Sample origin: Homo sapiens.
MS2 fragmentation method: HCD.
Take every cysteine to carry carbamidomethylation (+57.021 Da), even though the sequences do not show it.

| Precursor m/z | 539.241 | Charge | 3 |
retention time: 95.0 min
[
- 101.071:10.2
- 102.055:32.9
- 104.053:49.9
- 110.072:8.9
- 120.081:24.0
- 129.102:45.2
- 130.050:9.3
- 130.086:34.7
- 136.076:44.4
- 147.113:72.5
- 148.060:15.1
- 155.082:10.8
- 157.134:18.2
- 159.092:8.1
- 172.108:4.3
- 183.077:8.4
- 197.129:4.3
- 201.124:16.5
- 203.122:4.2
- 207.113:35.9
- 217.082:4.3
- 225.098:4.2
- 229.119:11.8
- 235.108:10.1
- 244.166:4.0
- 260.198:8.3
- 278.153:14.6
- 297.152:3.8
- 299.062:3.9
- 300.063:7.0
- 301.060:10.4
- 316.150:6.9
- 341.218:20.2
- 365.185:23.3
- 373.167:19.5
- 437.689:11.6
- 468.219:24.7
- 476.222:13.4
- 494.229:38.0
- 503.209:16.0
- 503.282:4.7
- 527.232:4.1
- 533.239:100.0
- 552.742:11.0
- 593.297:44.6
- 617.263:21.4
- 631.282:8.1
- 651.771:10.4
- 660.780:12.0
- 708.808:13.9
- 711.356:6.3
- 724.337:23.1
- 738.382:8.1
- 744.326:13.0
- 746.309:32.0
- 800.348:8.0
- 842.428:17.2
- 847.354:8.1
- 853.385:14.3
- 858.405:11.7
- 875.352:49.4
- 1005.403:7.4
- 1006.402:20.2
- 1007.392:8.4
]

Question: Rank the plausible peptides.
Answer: QAERYDEMVESMK, 99%

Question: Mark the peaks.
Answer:
533.239 → precursor-H2O+++
147.113 → y1+
104.053 → imm M
875.352 → b7-NH3+
129.102 → y1-H2O+
593.297 → y5+
136.076 → imm Y
494.229 → y4+
130.086 → y1-NH3+
102.055 → imm E
746.309 → b6-NH3+
468.219 → b4-NH3+
365.185 → y3+
724.337 → y6+
617.263 → b10-H2O++
1006.402 → b8-NH3+
373.167 → b6-H2O++
201.124 → internal VE-CO
503.209 → b8-H2O++
278.153 → y2+
853.385 → y7+
708.808 → y11++
476.222 → y4-H2O+
744.326 → y12++
660.780 → b11-H2O++
229.119 → internal VE
437.689 → b7-H2O++
552.742 → b9-H2O++
101.071 → a1+
183.077 → b2-NH3+
631.282 → b5-NH3+
1005.403 → b8-H2O+
316.150 → internal VES
217.082 → internal ES
172.108 → a2+
297.152 → y5++